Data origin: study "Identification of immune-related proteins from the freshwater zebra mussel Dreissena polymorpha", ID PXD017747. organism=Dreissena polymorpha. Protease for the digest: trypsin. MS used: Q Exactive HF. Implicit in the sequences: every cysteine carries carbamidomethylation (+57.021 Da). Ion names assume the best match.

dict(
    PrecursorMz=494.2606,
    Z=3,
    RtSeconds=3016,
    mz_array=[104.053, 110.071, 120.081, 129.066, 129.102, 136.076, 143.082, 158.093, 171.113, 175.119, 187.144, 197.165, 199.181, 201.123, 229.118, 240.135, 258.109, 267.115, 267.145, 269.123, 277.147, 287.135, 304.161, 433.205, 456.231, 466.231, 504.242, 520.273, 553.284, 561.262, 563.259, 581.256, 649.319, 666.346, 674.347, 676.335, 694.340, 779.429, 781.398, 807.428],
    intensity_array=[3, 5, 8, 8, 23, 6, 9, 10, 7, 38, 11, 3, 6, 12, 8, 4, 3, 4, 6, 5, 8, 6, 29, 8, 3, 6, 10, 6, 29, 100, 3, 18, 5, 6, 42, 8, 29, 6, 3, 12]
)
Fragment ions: 175.12 (y1+), 304.16 (y2+), 433.21 (y3+), 504.24 (y4+), 561.26 (y5+), 674.35 (y6+), 466.23 (b4+), 581.26 (b5+), 694.34 (b6+), 807.43 (b7+), 158.09 (y1-NH3+), 287.14 (y2-NH3+), 143.08 (b3-H2O++), 676.34 (b6-H2O+), 666.35 (a6+), 779.43 (a7+), 129.07 (GA internal), 171.11 (LG internal), 201.12 (DI-CO internal), 229.12 (DI internal), 258.11 (GAE internal), 520.27 (KYDI internal), 136.08 (imm. Y)
Hits:
1. SSKYDILLGAEER: 99%
PTMs: none | Theoretical neutral mass: 1479.7569 Da | Precursor error: +2.1 ppm | Intensity explained: 75% | Taxon: Dreissena polymorpha | Neutral mass: 1479.760 Da | Order taken from the database: S1-Y4